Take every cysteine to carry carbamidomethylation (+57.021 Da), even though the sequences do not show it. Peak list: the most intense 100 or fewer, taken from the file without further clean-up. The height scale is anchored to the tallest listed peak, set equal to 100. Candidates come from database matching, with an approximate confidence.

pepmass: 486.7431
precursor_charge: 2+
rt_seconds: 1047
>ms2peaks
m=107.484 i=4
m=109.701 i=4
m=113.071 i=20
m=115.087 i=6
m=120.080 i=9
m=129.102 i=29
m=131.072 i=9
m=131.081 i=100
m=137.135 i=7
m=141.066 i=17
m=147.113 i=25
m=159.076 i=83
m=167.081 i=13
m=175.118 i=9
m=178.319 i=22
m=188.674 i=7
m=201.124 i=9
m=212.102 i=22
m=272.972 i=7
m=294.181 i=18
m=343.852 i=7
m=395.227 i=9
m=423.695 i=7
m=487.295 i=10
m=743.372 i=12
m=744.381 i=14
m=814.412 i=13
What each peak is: 147.11 (y1), 294.18 (y2), 395.23 (y3), 743.37 (y6), 814.41 (y7), 159.08 (b2), 129.10 (y1-H2O), 141.07 (b2-H2O), 212.10 (b3-H2O), 131.08 (a2), 120.08 (Imm-F)
Top hit: ASASNFTFK
Estimated confidence: near certain, 99%
PTMs: none | Intensity explained: 68% | Species: Xenopus laevis

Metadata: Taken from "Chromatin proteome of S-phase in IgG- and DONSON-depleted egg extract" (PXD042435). Derived from Xenopus laevis. Sample details: material: egg extract replicating chromatin; fraction: band 03. Cleaved with trypsin. Acquisition was done on Orbitrap Fusion Lumos.